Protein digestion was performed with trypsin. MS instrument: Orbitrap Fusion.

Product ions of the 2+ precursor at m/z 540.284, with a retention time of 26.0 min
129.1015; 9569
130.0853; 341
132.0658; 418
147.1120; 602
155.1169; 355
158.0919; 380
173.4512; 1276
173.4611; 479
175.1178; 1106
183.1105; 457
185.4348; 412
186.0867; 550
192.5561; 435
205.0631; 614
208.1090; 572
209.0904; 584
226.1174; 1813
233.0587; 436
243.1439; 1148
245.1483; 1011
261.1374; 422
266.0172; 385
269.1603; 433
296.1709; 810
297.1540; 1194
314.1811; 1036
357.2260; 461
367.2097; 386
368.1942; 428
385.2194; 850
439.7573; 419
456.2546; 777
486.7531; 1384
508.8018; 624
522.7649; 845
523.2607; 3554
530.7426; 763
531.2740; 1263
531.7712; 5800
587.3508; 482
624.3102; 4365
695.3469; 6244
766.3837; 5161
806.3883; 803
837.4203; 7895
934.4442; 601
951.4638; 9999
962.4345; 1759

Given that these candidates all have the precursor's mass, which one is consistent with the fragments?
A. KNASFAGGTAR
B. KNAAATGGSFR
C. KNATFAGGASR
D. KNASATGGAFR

The peptide is KNAAATGGSFR (B).

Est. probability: 99%
Fragment annotation: 158.0919 = y1-17 | 175.1178 = y1 | 186.0867 = NA internal | 226.1174 = b2-17 | 243.1439 = b2 | 296.1709 = b3-18 | 297.1540 = b3-17 | 314.1811 = b3 | 357.2260 = a4 | 367.2097 = b4-18 | 368.1942 = b4-17 | 385.2194 = b4 | 456.2546 = b5 | 523.2607 = y5 | 531.2740 = precursor-18(2+) | 531.7712 = precursor-17(2+) | 624.3102 = y6 | 695.3469 = y7 | 766.3837 = y8 | 837.4203 = y9 | 934.4442 = y10-17 | 951.4638 = y10